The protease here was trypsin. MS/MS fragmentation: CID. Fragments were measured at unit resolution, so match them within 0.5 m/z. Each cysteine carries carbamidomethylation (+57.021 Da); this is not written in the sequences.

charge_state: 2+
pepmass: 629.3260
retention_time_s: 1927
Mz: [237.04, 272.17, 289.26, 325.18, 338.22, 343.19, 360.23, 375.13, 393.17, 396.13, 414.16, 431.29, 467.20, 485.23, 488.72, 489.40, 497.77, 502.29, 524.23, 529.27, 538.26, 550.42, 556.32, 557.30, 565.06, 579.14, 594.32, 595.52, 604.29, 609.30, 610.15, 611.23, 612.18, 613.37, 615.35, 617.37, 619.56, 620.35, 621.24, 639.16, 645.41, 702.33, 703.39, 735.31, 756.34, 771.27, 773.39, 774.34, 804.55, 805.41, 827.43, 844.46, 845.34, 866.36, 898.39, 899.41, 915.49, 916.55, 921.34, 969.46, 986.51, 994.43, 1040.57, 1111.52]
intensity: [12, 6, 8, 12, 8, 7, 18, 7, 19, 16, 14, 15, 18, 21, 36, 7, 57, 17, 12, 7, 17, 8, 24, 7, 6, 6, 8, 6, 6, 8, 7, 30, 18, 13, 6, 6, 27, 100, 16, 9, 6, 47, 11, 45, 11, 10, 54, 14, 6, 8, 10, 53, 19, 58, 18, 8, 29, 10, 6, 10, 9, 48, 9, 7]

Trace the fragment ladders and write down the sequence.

At charge 2+, a precursor m/z of 629.3260 gives a neutral mass of 1256.637 Da.

Reading from the C-terminal end, the y series starts at water plus a proton (19.018):
y 289.26: +270.24 = perhaps N + R (order unknown)
y 360.23: +70.97 = A
y 431.29: +71.06 = A
y 502.29: +71.00 = A
y 702.33: +200.04 = perhaps A + E, or L/I + S, or T + V (order unknown)
y 773.39: +71.06 = A
y 844.46: +71.07 = A
y 915.49: +71.03 = A
y 986.51: +71.02 = A
Remaining mass between the last y ion and MH+: 271.13 = perhaps D + R (order unknown)

b series from the N-terminal end, starting value H+ (1.007):
b 414.16: +413.15 = residues not identified by this step
b 485.23: +71.07 = A
b 556.32: +71.09 = A
b 756.34: +200.02 = perhaps A + E, or L/I + S, or T + V (order unknown)
b 827.43: +71.09 = A
b 898.39: +70.96 = A
b 969.46: +71.07 = A
b 1111.52: +142.06 = perhaps A + A
The last b ion falls 128.11 short of MH+ minus water, which corresponds to K/Q

Partial sequence: <gap 271.13>AAAA<gap 200.02>AAA<gap 142.06>(K/Q).

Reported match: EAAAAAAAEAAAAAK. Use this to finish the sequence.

Gap 271.13 -> EAA (271.117)
Gap 200.02 -> AE (200.080)
Gap 142.06 -> AA (142.074)
The peptide's calculated mass is 1256.636 Da.

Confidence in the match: high, 99%
Fragment matches: 289.26 y3, 325.18 b4-H2O, 360.23 y4, 396.13 b5-H2O, 414.16 b5, 431.29 y5, 467.20 b6-H2O, 485.23 b6, 502.29 y6, 529.27 y13^2, 538.26 b7-H2O, 556.32 b7, 557.30 b7 13C, 565.06 y14^2, 609.30 b8-H2O, 620.35 precursor-H2O^2, 702.33 y8, 703.39 y8 13C, 756.34 b9, 773.39 y9, 774.34 y9 13C, 827.43 b10, 844.46 y10, 845.34 y10 13C, 898.39 b11, 899.41 b11 13C, 915.49 y11, 916.55 y11 13C, 969.46 b12, 986.51 y12, 1040.57 b13 or y13-NH3, 1111.52 b14